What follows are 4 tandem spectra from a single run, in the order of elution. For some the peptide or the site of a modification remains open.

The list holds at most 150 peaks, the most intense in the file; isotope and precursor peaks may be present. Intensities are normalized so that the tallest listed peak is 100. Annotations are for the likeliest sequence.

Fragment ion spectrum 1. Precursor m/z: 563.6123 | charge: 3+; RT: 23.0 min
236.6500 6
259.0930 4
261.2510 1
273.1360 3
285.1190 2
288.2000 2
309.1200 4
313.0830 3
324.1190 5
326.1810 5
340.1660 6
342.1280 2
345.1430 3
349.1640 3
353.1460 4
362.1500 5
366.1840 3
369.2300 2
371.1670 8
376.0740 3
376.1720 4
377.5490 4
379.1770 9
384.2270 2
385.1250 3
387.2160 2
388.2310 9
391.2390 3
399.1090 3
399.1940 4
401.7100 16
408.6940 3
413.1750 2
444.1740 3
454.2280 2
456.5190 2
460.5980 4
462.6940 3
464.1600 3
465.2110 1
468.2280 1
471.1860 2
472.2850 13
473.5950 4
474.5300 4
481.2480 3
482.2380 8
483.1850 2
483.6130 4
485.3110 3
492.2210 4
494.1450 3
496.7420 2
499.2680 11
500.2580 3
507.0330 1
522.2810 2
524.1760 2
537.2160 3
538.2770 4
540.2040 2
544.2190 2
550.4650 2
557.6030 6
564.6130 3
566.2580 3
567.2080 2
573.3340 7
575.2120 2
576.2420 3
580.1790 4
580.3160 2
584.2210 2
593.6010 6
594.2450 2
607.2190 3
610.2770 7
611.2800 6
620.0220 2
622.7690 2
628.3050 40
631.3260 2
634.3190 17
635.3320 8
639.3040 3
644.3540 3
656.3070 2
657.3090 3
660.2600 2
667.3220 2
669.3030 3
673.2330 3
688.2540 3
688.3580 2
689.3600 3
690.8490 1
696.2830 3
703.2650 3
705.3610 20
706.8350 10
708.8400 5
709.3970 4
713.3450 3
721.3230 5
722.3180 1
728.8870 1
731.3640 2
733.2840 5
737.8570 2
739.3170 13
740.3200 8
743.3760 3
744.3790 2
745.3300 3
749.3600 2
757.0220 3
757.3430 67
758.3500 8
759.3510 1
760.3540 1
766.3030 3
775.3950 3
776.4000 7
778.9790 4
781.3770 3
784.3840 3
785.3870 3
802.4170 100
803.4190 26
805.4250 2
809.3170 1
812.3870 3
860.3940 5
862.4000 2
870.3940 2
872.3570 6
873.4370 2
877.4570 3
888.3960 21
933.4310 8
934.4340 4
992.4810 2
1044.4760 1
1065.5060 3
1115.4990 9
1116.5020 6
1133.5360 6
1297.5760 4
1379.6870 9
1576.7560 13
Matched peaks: y2 +LR at 288.2000 | y4 +SP at 472.2850 | y4 2+ at 236.6500 | y5 +T at 573.3340 | y6 +D at 688.3580 | y7 +S at 775.3950 | y12 2+ at 706.8350 | b8-H2O 2+ at 492.2210 | prec-H2O 3+ at 557.6030
Sequences that fit:
1. IYHFHDTSDTSPLR, good
Chemical formula: C75H109N21O24
Matched intensity: 6%
Taxon: Flavobacterium johnsoniae
Precursor neutral mass: 1687.815 Da
Apparently also in the isolation window: KANGQEEMPANEMLK (3+), giving y3 at 391.2390 | b6 at 628.3050 | y5 at 634.3190 | y6 at 705.3610 | b7 at 757.3430 | y7 at 802.4170

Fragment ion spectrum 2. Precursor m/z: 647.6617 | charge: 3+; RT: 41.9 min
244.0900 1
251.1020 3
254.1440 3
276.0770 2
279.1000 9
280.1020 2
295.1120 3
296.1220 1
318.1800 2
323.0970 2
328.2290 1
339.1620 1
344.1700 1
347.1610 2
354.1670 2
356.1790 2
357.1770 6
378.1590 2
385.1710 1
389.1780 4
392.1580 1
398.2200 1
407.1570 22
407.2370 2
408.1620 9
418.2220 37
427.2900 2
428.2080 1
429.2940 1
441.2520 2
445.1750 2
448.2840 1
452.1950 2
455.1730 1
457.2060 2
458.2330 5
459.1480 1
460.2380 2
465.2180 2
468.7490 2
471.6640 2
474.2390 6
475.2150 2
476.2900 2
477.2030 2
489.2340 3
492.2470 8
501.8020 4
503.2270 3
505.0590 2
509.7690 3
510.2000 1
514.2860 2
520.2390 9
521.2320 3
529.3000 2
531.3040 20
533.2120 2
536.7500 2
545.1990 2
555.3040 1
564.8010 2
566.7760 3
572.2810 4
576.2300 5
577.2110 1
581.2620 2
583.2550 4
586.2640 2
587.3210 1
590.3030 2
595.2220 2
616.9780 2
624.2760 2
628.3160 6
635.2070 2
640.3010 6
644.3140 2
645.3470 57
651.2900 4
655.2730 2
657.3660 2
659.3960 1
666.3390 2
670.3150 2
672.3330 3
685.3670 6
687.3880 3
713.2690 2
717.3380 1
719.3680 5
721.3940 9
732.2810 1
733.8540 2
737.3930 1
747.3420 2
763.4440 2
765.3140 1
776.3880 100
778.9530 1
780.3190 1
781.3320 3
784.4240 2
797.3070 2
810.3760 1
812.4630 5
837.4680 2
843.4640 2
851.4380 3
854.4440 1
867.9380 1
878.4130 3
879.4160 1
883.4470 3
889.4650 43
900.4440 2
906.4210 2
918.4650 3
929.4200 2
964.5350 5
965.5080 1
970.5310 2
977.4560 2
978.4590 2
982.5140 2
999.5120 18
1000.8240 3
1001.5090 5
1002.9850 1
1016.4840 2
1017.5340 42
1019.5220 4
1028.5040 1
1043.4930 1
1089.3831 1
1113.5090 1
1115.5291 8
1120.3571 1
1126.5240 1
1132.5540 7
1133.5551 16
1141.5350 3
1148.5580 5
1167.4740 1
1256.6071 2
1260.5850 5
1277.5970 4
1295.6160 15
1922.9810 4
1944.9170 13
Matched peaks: y4 at 458.2330 | y5 +N at 572.2810 | y6 +L at 685.3670 | y8 +YE at 977.4560 | y8 2+ at 489.2340 | b4 at 476.2900 | b7 +PYD at 851.4380 | b8 +I at 964.5350 | b10 +YE at 1256.6071 | b6-NH3 at 719.3680 | b8-NH3 2+ at 474.2390 | b12-NH3 2+ at 733.8540 | y8 13C at 978.4590
Sequences that fit:
1. FKVTPYDIYELNPDAR, good
Chemical formula: C90H133N21O27
Matched intensity: 6%
Taxon: Flavobacterium johnsoniae
Precursor neutral mass: 1939.963 Da
Apparently also in the isolation window: YDQLMNLGWR (2+), giving b2 at 279.1000 | b3 at 407.1570 | y3 at 418.2220 | b4 at 520.2390 | y4 at 531.3040 | y5 at 645.3470 | y6 at 776.3880 | b7 at 878.4130 | y8 at 1017.5340 | y9 at 1132.5540

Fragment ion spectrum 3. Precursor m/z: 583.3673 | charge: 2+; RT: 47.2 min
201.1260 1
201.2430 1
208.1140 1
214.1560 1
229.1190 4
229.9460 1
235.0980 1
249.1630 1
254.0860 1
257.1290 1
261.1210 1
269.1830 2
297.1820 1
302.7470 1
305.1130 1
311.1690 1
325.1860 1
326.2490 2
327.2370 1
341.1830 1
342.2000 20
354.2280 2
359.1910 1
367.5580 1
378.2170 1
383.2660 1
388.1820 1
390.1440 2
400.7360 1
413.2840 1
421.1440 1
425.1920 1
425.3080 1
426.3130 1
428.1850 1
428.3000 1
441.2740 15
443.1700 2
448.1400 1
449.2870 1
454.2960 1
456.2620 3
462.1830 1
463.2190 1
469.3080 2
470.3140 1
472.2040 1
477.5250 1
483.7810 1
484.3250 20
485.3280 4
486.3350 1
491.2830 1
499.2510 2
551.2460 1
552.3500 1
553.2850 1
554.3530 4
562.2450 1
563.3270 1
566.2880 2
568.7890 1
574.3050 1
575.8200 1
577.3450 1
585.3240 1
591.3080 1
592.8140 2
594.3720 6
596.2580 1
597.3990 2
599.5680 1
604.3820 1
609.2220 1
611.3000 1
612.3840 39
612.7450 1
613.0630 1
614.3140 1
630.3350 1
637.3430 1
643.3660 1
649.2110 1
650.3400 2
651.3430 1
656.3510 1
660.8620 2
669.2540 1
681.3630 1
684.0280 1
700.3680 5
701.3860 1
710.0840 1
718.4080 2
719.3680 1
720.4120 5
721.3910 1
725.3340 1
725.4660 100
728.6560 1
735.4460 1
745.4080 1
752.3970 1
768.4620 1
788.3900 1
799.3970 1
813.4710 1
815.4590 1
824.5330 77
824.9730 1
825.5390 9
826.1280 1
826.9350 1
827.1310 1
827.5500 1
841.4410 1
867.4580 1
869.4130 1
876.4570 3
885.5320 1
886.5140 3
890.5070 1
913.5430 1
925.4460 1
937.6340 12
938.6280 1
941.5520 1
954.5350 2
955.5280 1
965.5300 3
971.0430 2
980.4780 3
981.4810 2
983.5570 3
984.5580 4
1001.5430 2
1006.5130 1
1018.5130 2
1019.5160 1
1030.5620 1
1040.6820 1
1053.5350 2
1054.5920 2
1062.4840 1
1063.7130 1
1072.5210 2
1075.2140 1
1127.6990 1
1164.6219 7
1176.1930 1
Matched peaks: y7 at 824.5330 | y8 +L at 937.6340 | y8 2+ at 469.3080 | b2 +ID at 229.1190 | b3 +L at 342.2000 | a2 at 201.1260 | y7 13C at 825.5390
Sequences that fit:
1. IDLSKHIVLK, tentative
Precursor neutral mass: 1164.720 Da

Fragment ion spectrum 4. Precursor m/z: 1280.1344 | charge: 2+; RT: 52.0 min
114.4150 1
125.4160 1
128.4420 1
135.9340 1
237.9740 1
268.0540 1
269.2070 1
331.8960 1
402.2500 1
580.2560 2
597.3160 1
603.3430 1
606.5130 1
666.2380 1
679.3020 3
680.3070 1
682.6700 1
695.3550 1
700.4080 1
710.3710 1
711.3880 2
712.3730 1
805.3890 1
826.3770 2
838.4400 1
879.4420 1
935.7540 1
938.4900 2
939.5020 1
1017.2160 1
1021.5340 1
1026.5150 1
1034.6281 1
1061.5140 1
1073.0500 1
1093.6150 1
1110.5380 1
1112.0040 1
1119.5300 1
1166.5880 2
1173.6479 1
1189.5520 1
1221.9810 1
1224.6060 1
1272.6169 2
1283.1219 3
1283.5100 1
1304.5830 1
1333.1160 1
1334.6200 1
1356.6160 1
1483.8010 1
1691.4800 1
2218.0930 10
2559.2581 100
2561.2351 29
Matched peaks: y5 at 679.3020 | y6 +F at 826.3770 | y9 +LSY at 1189.5520 | y19 at 2218.0930 | b7 at 710.3710 | b8 +Q at 838.4400 | b11 +VGV at 1093.6150 | b14 +YNL at 1483.8010 | prec at 2559.2581 | y5 13C at 680.3070
Sequences that fit:
1. NNIPTGLQVGVYNLSYFPDEYR, tentative
Precursor neutral mass: 2558.254 Da

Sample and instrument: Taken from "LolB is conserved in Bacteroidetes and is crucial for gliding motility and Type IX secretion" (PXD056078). The analysed material came from Flavobacterium johnsoniae. Proteolysis: trypsin. The instrument used was timsTOF Pro.